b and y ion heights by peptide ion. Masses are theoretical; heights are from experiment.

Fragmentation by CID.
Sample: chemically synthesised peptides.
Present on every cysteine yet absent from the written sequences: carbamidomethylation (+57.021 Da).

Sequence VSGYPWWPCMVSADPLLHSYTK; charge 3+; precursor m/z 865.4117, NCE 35
244.129 3 <b3>
248.160 2 <y2>
318.161 3 <y5^2+>
407.193 35 <b4>
411.224 3 <y3>
431.245 3 <y7^2+>
479.771 15 <y8^2+>
498.256 7 <y4>
504.245 4 <b5>
537.285 7 <y9^2+>
616.320 10 <y11^2+>
635.315 14 <y5>
690.325 20 <b6>
748.399 9 <y6>
811.389 13 <y14^2+>
859.916 4 <y15^2+>
876.404 18 <b7>
952.955 101 <y16^2+>
958.536 45 <y8>
973.457 4 <b8>
1045.995 60 <y17^2+>
1073.563 13 <y9>
1092.506 4 <b19^2+>
1094.521 1000 <y18^2+>
1133.487 6 <b9>
1144.600 7 <y10>
1174.037 6 <b20^2+>
1176.053 15 <y19^2+>
1224.561 9 <b21^2+>
1231.632 29 <y11>
1248.080 9 <y21^2+>
1264.528 5 <b10>
1330.700 8 <y12>
1363.596 2 <b11>
1450.628 1 <b12>
1461.741 1 <y13>
1521.665 1 <b13>
1636.692 3 <b14>
1718.824 5 <y15>
1904.903 1 <y16>

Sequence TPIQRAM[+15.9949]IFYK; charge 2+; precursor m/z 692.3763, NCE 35
199.108 17 <b2>
310.176 716 <y2>
312.192 115 <b3>
334.198 13 <b6^2+>
359.186 19 <y5^2+>
407.716 66 <b7^2+>
440.250 245 <b4>
457.245 783 <y3>
464.258 166 <b8^2+>
536.784 346 <y8^2+>
537.792 283 <b9^2+>
570.329 531 <y4>
593.326 387 <y9^2+>
596.352 318 <b5>
619.324 437 <b10^2+>
641.852 227 <y10^2+>
667.389 300 <b6>
717.364 145 <y5>
788.401 260 <y6>
814.424 353 <b7>
927.508 628 <b8>
944.502 296 <y7>
1072.561 240 <y8>
1074.576 1000 <b9>
1185.645 51 <y9>
1237.640 661 <b10>
1282.698 14 <y10>

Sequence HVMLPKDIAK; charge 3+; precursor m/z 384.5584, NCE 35
119.071 7 <b2^2+>
147.113 427 <y1>
166.121 27 <y3^2+>
218.150 131 <y2>
237.135 429 <b2>
241.133 67 <b4^2+>
287.682 54 <y5^2+>
289.660 41 <b5^2+>
331.234 583 <y3>
336.208 590 <y6^2+>
353.707 208 <b6^2+>
368.175 463 <b3>
392.750 71 <y7^2+>
411.221 919 <b7^2+>
446.261 626 <y4>
458.270 246 <y8^2+>
467.763 246 <b8^2+>
481.259 1000 <b4>
503.281 818 <b9^2+>
507.804 468 <y9^2+>
574.356 168 <y5>
578.312 126 <b5>
671.409 297 <y6>
706.407 71 <b6>
784.493 34 <y7>
821.434 50 <b7>
915.533 2 <y8>

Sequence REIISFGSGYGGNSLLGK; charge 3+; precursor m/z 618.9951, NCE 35
200.121 7 <b3^2+>
204.134 170 <y2>
256.663 1 <b4^2+>
259.171 10 <y5^2+>
286.151 16 <b2>
300.179 6 <b5^2+>
317.218 182 <y3>
344.703 7 <y7^2+>
373.214 18 <y8^2+>
373.713 18 <b6^2+>
399.235 39 <b3>
402.224 40 <b7^2+>
430.302 53 <y4>
445.740 67 <b8^2+>
454.745 153 <y9^2+>
474.251 92 <b9^2+>
483.256 154 <y10^2+>
512.319 147 <b4>
517.334 71 <y5>
526.772 83 <y11^2+>
555.783 456 <b10^2+>
584.293 321 <b11^2+>
599.351 123 <b5>
612.804 191 <b12^2+>
631.377 66 <y6>
669.826 49 <b13^2+>
672.333 49 <y14^2+>
688.399 255 <y7>
713.341 129 <b14^2+>
745.420 776 <y8>
746.420 392 <b6>
769.884 222 <b15^2+>
785.417 10 <y16^2+>
803.441 87 <b7>
826.426 1000 <b16^2+>
849.938 4 <y17^2+>
854.936 123 <b17^2+>
890.473 84 <b8>
908.484 177 <y9>
947.495 173 <b9>
965.505 43 <y10>
1052.537 14 <y11>
1109.559 12 <y12>
1110.558 16 <b10>
1167.579 1 <b11>
1224.601 3 <b12>
1338.644 3 <b13>

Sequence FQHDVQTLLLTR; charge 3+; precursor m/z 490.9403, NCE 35
175.119 22 <y1>
195.129 4 <y3^2+>
207.100 1 <b3^2+>
251.671 47 <y4^2+>
264.614 2 <b4^2+>
276.134 156 <b2>
276.167 156 <y2>
308.213 45 <y5^2+>
314.148 12 <b5^2+>
358.737 43 <y6^2+>
378.177 140 <b6^2+>
389.251 591 <y3>
413.193 29 <b3>
422.766 49 <y7^2+>
428.701 133 <b7^2+>
472.300 493 <y8^2+>
485.243 1000 <b8^2+>
502.335 958 <y4>
528.220 114 <b4>
529.814 2 <y9^2+>
541.785 359 <b9^2+>
598.327 143 <b10^2+>
598.343 143 <y10^2+>
615.419 174 <y5>
627.289 56 <b5>
648.851 42 <b11^2+>
662.373 12 <y11^2+>
716.466 188 <y6>
755.347 105 <b6>
844.525 5 <y7>
856.395 62 <b7>
969.479 33 <b8>
1082.563 4 <b9>

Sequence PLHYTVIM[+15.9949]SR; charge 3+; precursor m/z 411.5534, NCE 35
175.119 38 <y1>
205.097 22 <y3^2+>
211.144 7 <b2>
256.137 34 <b4^2+>
261.639 588 <y4^2+>
306.661 620 <b5^2+>
311.173 175 <y5^2+>
348.203 115 <b3>
356.195 304 <b6^2+>
361.697 53 <y6^2+>
409.186 14 <y3>
443.229 86 <y7^2+>
486.255 56 <b8^2+>
511.266 112 <b4>
522.270 1000 <y4>
529.771 7 <b9^2+>
568.300 83 <y9^2+>
612.314 211 <b5>
621.339 434 <y5>
711.382 353 <b6>
722.387 44 <y6>
824.466 22 <b7>
885.450 4 <y7>
971.502 1 <b8>

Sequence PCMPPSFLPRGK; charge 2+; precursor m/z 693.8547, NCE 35
204.134 4 <y2>
258.091 241 <b2>
359.224 9 <y6^2+>
360.235 19 <y3>
389.131 249 <b3>
451.266 24 <y8^2+>
457.288 151 <y4>
486.184 42 <b4>
499.793 237 <y9^2+>
565.313 104 <y10^2+>
570.372 95 <y5>
583.237 23 <b5>
592.291 24 <b10^2+>
620.802 48 <b11^2+>
645.328 58 <y11^2+>
670.269 69 <b6>
717.441 50 <y6>
804.473 24 <y7>
817.337 35 <b7>
901.525 159 <y8>
930.421 95 <b8>
998.578 1000 <y9>
1027.474 7 <b9>
1129.619 212 <y10>
1183.575 4 <b10>
1240.597 13 <b11>
1289.649 3 <y11>

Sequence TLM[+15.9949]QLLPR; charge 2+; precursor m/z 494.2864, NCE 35
175.119 54 <y1>
215.139 113 <b2>
249.674 4 <y4^2+>
272.172 904 <y2>
362.174 52 <b3>
385.256 516 <y3>
387.221 1000 <y6^2+>
443.763 68 <y7^2+>
490.233 3 <b4>
498.340 15 <y4>
603.317 296 <b5>
626.398 272 <y5>
716.401 504 <b6>
773.434 482 <y6>
813.454 25 <b7>
886.518 1 <y7>

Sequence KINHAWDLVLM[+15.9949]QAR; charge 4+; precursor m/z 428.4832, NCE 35
165.101 1 <b4^3+>
175.119 24 <y1>
178.618 9 <b3^2+>
187.611 11 <y3^2+>
242.186 6 <b2>
246.156 90 <y2>
247.148 15 <b4^2+>
261.129 137 <y4^2+>
282.666 24 <b5^2+>
289.149 2 <b7^3+>
317.671 607 <y5^2+>
326.843 8 <b8^3+>
356.229 17 <b3>
359.866 58 <b9^3+>
367.205 19 <y6^2+>
374.215 436 <y3>
397.561 117 <b10^3+>
433.219 7 <b7^2+>
452.568 26 <y11^3+>
481.260 33 <y8^2+>
489.761 708 <b8^2+>
493.288 16 <b4>
512.938 42 <b13^3+>
521.250 519 <y4>
528.277 18 <y13^3+>
539.296 1000 <b9^2+>
564.325 8 <b5>
574.300 15 <y9^2+>
595.838 470 <b10^2+>
609.819 2 <y10^2+>
634.334 214 <y5>
669.355 45 <b11^2+>
678.348 1 <y11^2+>
733.385 7 <b12^2+>
733.403 7 <y6>
735.370 1 <y12^2+>
750.405 2 <b6>
846.487 2 <y7>
865.432 1 <b7>
961.514 1 <y8>
978.516 5 <b8>
1077.584 1 <b9>